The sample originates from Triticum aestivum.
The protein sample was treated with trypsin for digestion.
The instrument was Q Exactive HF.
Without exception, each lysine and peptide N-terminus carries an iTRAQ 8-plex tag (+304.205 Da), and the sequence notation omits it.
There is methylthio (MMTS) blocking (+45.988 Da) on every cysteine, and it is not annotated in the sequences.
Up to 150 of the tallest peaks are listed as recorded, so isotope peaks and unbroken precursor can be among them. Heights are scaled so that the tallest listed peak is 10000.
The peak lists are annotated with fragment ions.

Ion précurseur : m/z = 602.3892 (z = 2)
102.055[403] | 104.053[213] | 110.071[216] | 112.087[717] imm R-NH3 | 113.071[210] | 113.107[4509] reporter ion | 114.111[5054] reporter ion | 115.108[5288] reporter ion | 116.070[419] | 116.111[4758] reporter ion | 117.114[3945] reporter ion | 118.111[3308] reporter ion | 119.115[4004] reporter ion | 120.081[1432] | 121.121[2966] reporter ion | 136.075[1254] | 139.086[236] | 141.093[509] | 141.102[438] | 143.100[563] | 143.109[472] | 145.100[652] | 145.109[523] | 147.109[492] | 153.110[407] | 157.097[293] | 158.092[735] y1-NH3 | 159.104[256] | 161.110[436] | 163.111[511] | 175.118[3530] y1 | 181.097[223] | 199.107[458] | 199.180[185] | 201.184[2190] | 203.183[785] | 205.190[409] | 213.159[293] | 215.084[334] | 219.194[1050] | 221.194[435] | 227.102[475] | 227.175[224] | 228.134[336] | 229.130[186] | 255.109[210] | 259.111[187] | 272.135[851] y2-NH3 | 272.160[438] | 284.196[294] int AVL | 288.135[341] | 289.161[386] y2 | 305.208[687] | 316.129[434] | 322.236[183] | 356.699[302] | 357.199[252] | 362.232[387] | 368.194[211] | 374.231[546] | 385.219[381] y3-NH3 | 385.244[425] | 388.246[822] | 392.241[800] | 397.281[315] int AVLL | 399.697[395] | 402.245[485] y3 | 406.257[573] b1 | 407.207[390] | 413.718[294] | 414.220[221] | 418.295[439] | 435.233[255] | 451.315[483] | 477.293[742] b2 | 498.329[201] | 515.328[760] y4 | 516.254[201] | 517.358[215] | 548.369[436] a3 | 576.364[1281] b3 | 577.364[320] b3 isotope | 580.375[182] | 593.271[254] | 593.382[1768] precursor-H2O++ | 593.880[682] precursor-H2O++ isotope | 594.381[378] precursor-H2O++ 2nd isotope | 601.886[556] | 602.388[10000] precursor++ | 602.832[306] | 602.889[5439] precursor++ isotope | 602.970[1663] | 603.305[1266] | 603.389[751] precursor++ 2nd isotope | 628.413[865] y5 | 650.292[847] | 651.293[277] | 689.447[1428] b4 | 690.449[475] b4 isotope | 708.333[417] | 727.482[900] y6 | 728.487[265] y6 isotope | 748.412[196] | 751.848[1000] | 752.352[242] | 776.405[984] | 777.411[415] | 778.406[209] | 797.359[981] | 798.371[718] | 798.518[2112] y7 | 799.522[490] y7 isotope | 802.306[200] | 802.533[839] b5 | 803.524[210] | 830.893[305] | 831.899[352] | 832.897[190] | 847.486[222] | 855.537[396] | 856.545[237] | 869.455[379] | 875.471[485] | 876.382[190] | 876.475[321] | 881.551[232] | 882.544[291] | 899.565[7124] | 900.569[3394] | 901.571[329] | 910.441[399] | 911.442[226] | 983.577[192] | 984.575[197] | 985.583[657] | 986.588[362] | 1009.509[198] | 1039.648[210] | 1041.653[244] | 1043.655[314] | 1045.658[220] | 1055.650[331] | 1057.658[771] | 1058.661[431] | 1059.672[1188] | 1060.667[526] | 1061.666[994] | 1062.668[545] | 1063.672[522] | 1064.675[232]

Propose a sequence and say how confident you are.
TAVLLLNR - 99%

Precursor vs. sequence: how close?
Theory gives m/z 602.3900; the error is then -1.3 ppm.